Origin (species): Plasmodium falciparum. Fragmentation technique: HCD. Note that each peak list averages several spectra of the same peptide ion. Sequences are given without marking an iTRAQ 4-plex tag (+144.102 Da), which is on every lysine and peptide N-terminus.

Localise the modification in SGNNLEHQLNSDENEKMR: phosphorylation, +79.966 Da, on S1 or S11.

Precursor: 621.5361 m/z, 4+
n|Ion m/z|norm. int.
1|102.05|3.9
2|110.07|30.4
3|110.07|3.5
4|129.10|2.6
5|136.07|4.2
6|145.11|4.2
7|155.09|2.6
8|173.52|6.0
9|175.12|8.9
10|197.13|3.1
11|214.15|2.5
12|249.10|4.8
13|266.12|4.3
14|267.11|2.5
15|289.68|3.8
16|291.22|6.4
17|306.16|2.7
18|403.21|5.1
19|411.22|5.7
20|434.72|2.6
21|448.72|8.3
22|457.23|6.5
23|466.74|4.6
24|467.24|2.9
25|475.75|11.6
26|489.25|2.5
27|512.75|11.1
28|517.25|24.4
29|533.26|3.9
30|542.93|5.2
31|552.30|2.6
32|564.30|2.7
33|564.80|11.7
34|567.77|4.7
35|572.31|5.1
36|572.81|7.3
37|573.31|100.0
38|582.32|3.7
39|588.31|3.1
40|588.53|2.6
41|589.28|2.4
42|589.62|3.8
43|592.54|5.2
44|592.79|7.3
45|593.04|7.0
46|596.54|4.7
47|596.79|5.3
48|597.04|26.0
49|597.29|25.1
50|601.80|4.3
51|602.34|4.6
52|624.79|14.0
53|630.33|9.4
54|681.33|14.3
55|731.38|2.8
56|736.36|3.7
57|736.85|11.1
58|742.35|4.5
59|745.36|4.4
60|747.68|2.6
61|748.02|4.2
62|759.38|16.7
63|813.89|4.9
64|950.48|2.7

When tested against b8 2+ at 512.75, b4 at 517.25 and b6 at 759.38, the placement at S11 holds and the placement at S1 does not. site: S11 | peptide: SGNNLEHQLNS(ph)DENEKMR.

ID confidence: 99%
Peak assignments: {"102.05": "Imm-E", "110.07": "Imm-H", "145.11": "cleaved tag", "175.12": "y1", "249.10": "int(EH-H2O)", "266.12": "int(HQ)", "267.11": "int(EH)", "289.68": "y3 2+", "306.16": "y2", "403.21": "b3", "411.22": "y5 2+", "448.72": "b7 2+", "466.74": "y6-H2O 2+", "467.24": "y6-NH3 2+", "475.75": "y6 2+", "489.25": "a4", "512.75": "b8 2+", "517.25": "b4", "533.26": "y7 2+", "567.77": "y8-H3PO4 2+", "597.04": "prec-H3PO4 4+", "597.29": "prec-H3PO4 4+ M+1", "602.34": "a5", "624.79": "y9-H3PO4 2+", "630.33": "b5", "681.33": "y10-H3PO4 2+", "731.38": "a6", "742.35": "b6-NH3", "745.36": "y11-H3PO4 2+", "759.38": "b6", "813.89": "y12-H3PO4 2+", "950.48": "y6"}